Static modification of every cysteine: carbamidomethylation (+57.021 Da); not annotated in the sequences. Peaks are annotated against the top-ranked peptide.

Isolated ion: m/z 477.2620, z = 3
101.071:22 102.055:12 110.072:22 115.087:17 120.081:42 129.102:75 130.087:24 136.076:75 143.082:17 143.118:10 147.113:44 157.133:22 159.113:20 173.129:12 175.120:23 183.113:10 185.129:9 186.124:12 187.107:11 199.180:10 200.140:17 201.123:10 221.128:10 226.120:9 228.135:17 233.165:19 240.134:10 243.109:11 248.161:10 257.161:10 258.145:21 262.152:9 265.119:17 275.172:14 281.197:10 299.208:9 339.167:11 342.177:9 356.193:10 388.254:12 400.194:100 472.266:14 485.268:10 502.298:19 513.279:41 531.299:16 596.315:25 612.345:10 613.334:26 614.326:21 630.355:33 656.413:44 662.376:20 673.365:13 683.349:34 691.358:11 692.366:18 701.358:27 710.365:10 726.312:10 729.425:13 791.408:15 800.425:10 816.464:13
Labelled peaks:
b3 400.194
y1-H2O 129.102
y1 147.113
b4 513.279
b6-H2O 683.349
y5 630.355
b6 701.358
y5-NH3 613.334
b5-H2O 596.315
y1-NH3 130.087
Q immonium 101.071
y2-NH3 258.145
b5 614.326
y4 502.298
y2 275.172
y6 729.425
y7 816.464
a6 673.365
y3 388.254
b7 800.425
y2-H2O 257.161
y4-NH3 485.268
int. QNL 356.193
b6-H2O++ 342.177
Likeliest peptide: RQDLTSVQNLQK [99%]
Formula: C59H104N20O21 | Calculated mass: 1428.7685 Da | Precursor error: -3.0 ppm | Bonds covered: 9 of 11 | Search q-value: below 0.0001 | Observed mass: 1428.764 Da | Residues the ladder does not order: R1-D3

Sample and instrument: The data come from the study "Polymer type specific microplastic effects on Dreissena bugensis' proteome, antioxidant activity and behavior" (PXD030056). This one is from Dreissena rostriformis bugensis. Conditions of this sample: material: digestive gland. Digested with trypsin. MS instrument: Q Exactive HF-X.